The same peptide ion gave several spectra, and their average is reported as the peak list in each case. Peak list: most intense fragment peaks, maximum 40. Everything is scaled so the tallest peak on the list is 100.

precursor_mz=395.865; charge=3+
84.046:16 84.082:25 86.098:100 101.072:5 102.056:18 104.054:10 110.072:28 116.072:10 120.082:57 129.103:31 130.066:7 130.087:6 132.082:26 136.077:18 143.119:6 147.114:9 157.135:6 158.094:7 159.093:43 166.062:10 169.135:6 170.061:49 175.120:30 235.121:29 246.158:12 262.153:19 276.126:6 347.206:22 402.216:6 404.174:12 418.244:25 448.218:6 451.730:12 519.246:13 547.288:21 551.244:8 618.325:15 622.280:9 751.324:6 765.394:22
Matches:
#1 WPHFAEATAR (almost certain, 99%)
Theoretical neutral mass: 1184.5727 Da
Intensity explained: 43%
Taxon: Escherichia coli
Assignments:
175.120: y1
246.158: y2
347.206: y3
418.244: y4
547.288: y5
618.325: y6
765.394: y7
451.730: y8++
158.094: y1-NH3
84.046: immonium E-H2O
102.056: immonium E
110.072: immonium H
120.082: immonium F
159.093: immonium W

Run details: Origin (species): Escherichia coli. These are HCD spectra.